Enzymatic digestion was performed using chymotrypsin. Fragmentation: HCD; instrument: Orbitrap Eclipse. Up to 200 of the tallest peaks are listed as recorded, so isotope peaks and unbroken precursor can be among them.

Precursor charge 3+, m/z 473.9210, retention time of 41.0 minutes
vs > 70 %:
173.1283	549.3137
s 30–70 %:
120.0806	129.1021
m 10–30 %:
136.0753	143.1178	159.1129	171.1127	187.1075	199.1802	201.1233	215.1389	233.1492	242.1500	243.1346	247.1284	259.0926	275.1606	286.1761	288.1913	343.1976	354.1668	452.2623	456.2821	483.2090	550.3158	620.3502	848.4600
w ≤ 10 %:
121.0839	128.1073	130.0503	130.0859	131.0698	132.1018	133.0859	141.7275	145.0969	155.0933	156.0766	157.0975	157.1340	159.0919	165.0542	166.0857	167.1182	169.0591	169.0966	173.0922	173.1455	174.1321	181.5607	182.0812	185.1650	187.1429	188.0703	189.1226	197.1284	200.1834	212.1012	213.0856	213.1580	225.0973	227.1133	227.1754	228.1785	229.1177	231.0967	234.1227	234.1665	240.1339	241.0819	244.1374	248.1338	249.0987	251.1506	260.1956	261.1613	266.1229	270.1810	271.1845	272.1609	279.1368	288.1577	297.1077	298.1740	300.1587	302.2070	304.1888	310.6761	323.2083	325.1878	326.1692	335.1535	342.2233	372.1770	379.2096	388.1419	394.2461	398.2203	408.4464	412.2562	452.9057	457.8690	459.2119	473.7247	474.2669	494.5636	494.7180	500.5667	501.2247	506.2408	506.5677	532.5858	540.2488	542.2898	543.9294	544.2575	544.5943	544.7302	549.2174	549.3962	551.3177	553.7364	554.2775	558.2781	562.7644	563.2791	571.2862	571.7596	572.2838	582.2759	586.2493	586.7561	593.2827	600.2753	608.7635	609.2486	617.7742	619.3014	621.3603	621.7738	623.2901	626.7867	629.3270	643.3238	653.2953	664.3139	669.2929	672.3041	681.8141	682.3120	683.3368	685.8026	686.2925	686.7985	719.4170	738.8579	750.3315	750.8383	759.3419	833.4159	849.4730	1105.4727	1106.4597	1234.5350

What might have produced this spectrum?
SIEEIEVAPPKAH (confidence 0.99)

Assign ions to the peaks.
mz,ion
156.0766,y1
173.1283,a2
174.1321,a2 M+1
201.1233,b2
227.1133,y2
275.1606,y5^2
310.6761,y6^2
323.2083,int(PPK)
354.1668,int(IEE-H2O)
372.1770,int(IEE)
394.2461,int(APPK)
452.2623,y4
459.2119,b4
549.3137,y5
550.3158,y5 M+1
551.3177,y5 M+2
554.2775,b5-H2O
620.3502,y6
719.4170,y7
848.4600,y8

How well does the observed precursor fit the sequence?
The deviation from the calculated m/z of 473.9208 is +0.4 ppm.

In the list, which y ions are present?
y1, y2, y4, y5, y6, y7 and y8.

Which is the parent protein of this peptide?
Alcohol dehydrogenase class-3 (ADH5, P11766), residues 21 to 33.

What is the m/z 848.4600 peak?
Peak at m/z 848.4600, assigned y8: the last 8 residues (EVAPPKAH), charge 1+.